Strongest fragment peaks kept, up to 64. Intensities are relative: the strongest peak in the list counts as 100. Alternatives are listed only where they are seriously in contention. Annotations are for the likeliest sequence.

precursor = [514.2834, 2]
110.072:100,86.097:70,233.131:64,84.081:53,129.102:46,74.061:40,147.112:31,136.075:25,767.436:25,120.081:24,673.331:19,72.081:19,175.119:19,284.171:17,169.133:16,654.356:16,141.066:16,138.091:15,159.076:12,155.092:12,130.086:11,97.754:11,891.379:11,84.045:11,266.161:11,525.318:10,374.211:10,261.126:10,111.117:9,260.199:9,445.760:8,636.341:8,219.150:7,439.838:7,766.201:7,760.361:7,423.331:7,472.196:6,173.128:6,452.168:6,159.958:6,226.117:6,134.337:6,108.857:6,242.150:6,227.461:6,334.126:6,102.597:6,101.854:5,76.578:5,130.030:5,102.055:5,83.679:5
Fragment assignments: 147.11 y1 +K | 284.17 y2 +H | 525.32 y4 +IQ | 654.36 y5 +E | 767.44 y6 +L | 261.13 b2 +M[Oxidation]L | 374.21 b3 +L | 129.10 y1-18 | 130.09 y1-17 | 266.16 y2-18 | 636.34 y5-18 | 233.13 a2 | 242.15 internal-IQ | 84.05 imm E-18 | 84.08 imm K-17 | 86.10 imm L/I | 102.06 imm E | 110.07 imm H
Interpretation: M[Oxidation]LLEIQHK (confidence 99%)
PTMs: oxidation on M1
Chemical formula: C45H78N12O13S
Calculated monoisotopic mass: 1026.5532 Da
Mass error: -0.9 ppm
Source protein: Xylan alpha-1,2-glucuronidase (SAMN05444388_12217, A0A1M5W2L5)
Position in protein: 663-670
Taxon: Flavobacterium johnsoniae
Neutral mass: 1026.552 Da
Residues the ladder does not order: M1-L2, I5-Q6

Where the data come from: Source organism: Flavobacterium johnsoniae. Experimental condition: strain: CJ1827 (streptomycin-resistant derivative of ATCC 17061); material: cell lysate; medium: Casitone Yeast Extract (CYE); extract: anti-GFP co-immunoprecipitation after DSSO cross-linking. Protease: trypsin. The instrument used was Q Exactive Plus. Processing: isotope clusters collapsed and converted to charge 1; other peaks left as measured.